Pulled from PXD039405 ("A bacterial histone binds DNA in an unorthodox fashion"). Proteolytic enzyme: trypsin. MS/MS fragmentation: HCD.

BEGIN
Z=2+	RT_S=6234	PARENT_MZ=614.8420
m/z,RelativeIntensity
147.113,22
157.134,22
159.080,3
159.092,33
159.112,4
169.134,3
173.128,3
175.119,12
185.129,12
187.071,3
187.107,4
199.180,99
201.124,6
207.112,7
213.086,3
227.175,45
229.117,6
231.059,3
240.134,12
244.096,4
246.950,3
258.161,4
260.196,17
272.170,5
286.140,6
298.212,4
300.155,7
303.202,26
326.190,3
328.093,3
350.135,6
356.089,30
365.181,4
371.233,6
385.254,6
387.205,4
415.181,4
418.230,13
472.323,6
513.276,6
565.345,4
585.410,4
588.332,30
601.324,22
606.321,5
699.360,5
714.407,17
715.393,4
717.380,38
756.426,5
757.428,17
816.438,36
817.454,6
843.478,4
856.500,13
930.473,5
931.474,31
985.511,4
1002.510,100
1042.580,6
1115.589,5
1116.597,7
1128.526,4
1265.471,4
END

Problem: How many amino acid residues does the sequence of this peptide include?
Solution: Peptide length = 12 residues.

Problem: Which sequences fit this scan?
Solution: LLADVEGLDGVK, 99%

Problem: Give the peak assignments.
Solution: y10 (1002.510), a2 (199.180), b2 (227.175), y7 (717.380), y8 (816.438), y9 (931.474), y6 (588.332), y3 (303.202), y1 (147.113), int. LA-CO (157.134), y4 (418.230), int. LA (185.129), y11 iso1 (1116.597), int. LAD (300.155), int. VE (229.117), int. VE-CO (201.124), int. ADV (286.140), y11 (1115.589), p-NH3++ (606.321), y7-H2O (699.360), int. ADVE (415.181), b3 (298.212), int. AD (187.071)

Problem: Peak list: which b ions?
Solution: b2 and b3.

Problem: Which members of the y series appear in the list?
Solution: y1, y3, y4, y6, y7, y8, y9, y10 and y11.